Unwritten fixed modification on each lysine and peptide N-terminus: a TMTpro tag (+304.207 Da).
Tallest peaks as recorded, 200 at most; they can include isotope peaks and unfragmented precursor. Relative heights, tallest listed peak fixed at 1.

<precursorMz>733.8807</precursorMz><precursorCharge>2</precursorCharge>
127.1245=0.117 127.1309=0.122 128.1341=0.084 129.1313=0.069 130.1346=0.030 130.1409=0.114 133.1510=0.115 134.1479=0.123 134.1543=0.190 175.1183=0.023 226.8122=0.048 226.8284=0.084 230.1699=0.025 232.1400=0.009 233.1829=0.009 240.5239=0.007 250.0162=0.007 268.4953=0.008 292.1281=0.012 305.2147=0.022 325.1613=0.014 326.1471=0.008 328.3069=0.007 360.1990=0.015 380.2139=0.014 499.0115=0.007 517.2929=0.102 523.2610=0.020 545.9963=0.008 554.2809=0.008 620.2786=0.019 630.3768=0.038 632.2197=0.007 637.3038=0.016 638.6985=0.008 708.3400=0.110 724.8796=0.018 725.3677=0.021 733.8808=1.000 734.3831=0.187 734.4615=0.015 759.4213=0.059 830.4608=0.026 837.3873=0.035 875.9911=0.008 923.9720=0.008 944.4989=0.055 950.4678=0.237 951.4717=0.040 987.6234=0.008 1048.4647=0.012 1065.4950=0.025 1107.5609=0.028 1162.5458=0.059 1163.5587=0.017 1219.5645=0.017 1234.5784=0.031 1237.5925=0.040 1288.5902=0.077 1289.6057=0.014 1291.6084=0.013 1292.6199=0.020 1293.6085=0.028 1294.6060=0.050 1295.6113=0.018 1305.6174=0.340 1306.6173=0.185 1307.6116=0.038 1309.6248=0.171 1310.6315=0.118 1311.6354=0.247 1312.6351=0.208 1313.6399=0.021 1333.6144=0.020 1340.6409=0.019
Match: PDIEANYQGR
Match probability: 99%
PTMs: only the fixed ones; Error: -1.2 ppm; Cleavages seen: 9 of 9; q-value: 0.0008; Stretches of unproven order: none
Peak labels: y_1 (175.1183), y_2 (232.1400), y_3 (360.1990), y_4 (523.2610), y_5 (637.3038), y_6 (708.3400), y_7 (837.3873), y_8 (950.4678), y_9 (1065.4950), b_2 (517.2929), b_3 (630.3768), b_4 (759.4213), b_5 (830.4608), b_6 (944.4989), b_7 (1107.5609), y_5-NH3 (620.2786), y_9-NH3 (1048.4647), precursor-H2O++ (724.8796), precursor-NH3++ (725.3677), precursor++ (733.8808), cleaved tag (305.2147), reporter (127.1245), reporter (127.1309), reporter (128.1341), reporter (129.1313), reporter (130.1346), reporter (130.1409), reporter (133.1510), reporter (134.1479), reporter (134.1543), precursor++ iso1 (734.3831), y_8 iso1 (951.4717)

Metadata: Enzyme: trypsin. Measurements were performed with Orbitrap Fusion Lumos as the instrument.